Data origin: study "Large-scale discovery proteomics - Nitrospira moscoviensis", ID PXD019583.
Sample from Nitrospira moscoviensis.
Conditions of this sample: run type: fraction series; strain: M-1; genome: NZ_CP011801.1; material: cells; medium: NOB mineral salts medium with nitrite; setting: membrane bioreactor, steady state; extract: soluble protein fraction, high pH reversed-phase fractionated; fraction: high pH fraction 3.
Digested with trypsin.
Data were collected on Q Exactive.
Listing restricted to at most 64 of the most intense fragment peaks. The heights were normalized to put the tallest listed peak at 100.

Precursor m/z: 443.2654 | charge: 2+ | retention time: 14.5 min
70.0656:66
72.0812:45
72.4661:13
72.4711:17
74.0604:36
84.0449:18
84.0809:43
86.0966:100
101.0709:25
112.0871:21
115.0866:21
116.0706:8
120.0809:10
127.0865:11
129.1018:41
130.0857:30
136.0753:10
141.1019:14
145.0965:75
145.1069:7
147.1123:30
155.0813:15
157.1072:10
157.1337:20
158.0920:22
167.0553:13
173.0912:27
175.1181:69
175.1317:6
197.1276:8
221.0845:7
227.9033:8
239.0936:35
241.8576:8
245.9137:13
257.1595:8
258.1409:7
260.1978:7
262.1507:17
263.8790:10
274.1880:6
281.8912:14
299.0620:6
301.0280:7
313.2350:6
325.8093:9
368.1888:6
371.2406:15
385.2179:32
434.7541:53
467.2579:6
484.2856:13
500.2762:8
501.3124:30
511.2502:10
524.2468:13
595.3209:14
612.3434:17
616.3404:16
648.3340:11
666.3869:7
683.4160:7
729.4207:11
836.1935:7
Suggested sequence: RLDVQVR 0.99
Modifications: none
Elemental formula: C37H68N14O11
Mass error: -3.3 ppm
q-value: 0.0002
Neutral mass: 884.516 Da
Order taken from the database: none
What each peak is: 72.0812 -> Imm-V, 84.0449 -> Imm-Q-NH3, 86.0966 -> Imm-L/I, 101.0709 -> Imm-Q, 112.0871 -> Imm-R-NH3, 157.1072 -> y1-H2O, 158.0920 -> y1-NH3, 175.1181 -> y1, 257.1595 -> y2-NH3, 274.1880 -> y2, 368.1888 -> b3-NH3, 385.2179 -> b3, 434.7541 -> precursor-NH3++, 467.2579 -> b4-NH3, 484.2856 -> b4, 501.3124 -> y4, 595.3209 -> b5-NH3, 612.3434 -> b5, 616.3404 -> y5, 729.4207 -> y6